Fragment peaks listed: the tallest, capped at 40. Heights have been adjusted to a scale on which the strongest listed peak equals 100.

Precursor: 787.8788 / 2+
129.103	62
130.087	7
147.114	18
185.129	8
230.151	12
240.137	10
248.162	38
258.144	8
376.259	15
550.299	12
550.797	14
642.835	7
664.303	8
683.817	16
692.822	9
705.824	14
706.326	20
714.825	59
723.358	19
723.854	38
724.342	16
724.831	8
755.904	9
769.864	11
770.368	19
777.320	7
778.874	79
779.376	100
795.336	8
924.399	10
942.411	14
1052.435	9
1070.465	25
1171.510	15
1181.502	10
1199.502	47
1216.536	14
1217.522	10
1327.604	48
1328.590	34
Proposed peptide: EGSSDRYFQEKTK
P(correct): 0.99
PTMs: none; Calculated monoisotopic mass: 1573.7372 Da; Precursor error: +3.7 ppm; Matched intensity: 76%; Measured neutral mass: 1573.743 Da
What each peak is: precursor-NH3++ = 779.376 | precursor-H2O++ = 778.874 | y(1)-H2O = 129.103 | b(12)++ = 714.825 | b(11) = 1327.604 | b(10) = 1199.502 | y(2) = 248.162 | b(9) = 1070.465 | b(12)-NH3++ = 706.326 | y(12)++ = 723.358 | y(1) = 147.114 | a(10) = 1171.510 | y(3) = 376.259 | b(8) = 942.411 | b(12)-H2O++ = 705.824 | y(8)++ isotope = 550.797 | y(8)++ = 550.299 | y(2)-H2O = 230.151 | b(8)-H2O = 924.399 | b(10)-H2O = 1181.502 | b(9)-H2O = 1052.435 | b(11)++ = 664.303 | b(7) = 795.336 | y(1)-NH3 = 130.087 | b(7)-H2O = 777.320

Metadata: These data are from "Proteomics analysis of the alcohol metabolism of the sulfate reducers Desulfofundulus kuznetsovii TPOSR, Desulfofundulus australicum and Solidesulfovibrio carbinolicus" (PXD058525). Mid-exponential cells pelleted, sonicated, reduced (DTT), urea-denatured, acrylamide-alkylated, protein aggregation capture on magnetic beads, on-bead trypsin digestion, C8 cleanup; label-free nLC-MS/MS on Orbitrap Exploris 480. Sample details: material: cells; genotype: wild type; treatment: electron donor: ethanol; dose: 20 mM; medium: sulfate basal medium with cobalt and vitamin B12; time: mid-exponential phase. Enzyme used for proteolysis: trypsin. Fragmentation was carried out by HCD, with Orbitrap Exploris 480 as the instrument.